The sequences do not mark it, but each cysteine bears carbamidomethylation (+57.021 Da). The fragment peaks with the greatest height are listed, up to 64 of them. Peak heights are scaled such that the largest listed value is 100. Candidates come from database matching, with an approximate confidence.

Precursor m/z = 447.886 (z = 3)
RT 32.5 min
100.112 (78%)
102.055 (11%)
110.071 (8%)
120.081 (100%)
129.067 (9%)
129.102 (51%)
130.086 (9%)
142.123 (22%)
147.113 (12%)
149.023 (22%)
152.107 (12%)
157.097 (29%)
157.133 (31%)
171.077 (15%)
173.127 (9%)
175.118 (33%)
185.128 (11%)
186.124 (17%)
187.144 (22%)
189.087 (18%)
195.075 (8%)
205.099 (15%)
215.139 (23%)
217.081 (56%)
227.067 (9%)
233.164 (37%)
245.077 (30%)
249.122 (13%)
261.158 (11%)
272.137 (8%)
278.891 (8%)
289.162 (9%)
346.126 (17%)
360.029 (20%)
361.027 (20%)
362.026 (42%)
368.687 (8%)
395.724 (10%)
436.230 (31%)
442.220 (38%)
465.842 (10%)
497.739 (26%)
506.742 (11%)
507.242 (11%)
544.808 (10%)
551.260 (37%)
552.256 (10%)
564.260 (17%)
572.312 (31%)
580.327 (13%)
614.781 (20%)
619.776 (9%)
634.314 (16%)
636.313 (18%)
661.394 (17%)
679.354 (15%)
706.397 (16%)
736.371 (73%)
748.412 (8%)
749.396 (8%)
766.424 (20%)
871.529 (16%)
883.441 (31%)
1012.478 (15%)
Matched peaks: 175.118 y1 +R; 289.162 y2 +N; 436.230 y3 +F; 551.260 y4 +D; 679.354 y5 +K; 736.371 y6 +G; 368.687 y6(2+); 883.441 y7 +F; 442.220 y7(2+); 1012.478 y8 +E; 506.742 y8(2+); 564.260 y9(2+) +D; 614.781 y10(2+) +T; 215.139 b2 +LT; 272.137 y2-NH3; 497.739 y8-H2O(2+); 187.144 a2; 346.126 internal TDE; 102.055 imm. E; 120.081 imm. F; 507.242 y8(2+) 13C
Best hit: LTDEFGKDFNR, 99%
Modifications: none
Chemical formula: C59H88N16O20
Theoretical neutral mass: 1340.6361 Da
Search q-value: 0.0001
Order not fixed by the main ion series: none

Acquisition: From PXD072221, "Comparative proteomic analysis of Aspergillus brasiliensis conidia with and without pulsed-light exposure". The sample derives from Aspergillus brasiliensis CBS 101740. The sample: strain: CBS 101740; material: conidia; treatment: pulsed light; dose: 1.24 J/cm2. The sample was digested using trypsin. The instrument was Q Exactive HF.